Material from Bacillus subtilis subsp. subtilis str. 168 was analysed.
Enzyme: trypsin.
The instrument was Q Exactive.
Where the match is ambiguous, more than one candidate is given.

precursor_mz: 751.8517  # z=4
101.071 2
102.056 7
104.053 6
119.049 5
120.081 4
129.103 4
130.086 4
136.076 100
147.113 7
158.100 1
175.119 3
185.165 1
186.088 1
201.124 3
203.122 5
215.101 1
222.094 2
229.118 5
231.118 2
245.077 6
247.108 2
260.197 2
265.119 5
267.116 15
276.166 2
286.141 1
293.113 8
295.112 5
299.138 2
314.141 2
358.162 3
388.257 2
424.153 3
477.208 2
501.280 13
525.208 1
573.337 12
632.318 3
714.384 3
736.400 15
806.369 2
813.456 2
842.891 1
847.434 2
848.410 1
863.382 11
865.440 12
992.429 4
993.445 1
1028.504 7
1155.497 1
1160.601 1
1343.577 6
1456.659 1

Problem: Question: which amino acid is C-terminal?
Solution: That is lysine (K).

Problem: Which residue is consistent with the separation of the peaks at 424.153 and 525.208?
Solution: Peak-to-peak difference 101.055; matches threonine (T), residue mass 101.048.

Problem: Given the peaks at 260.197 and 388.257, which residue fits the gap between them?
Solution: Observed difference: 128.060. Matching residue: glutamine (Q). Residue mass: 128.059.

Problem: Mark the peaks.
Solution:
147.113,y(1)
260.197,y(2)
388.257,y(3)
573.337,y(5)
736.400,y(6)
865.440,y(7)
1028.504,y(8)
295.112,b(2)
424.153,b(3)
525.208,b(4)
1343.577,b(11)
1456.659,b(12)
842.891,b(14)++
129.103,y(1)-H2O
130.086,y(1)-NH3
847.434,y(7)-H2O
848.410,y(7)-NH3
267.116,a(2)
186.088,internal GQ
201.124,internal DI-CO
229.118,internal DI
245.077,internal ED
265.119,internal YE-CO
293.113,internal YE
358.162,internal LED
477.208,internal YGQQ
101.071,imm Q
102.056,imm E
104.053,imm M
120.081,imm F
136.076,imm Y

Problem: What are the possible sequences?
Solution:
1. MYETEGFKLEDILDEYYEYGQQIK - 99%

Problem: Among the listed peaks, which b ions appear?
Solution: b2, b3, b4, b11, b12 and b14.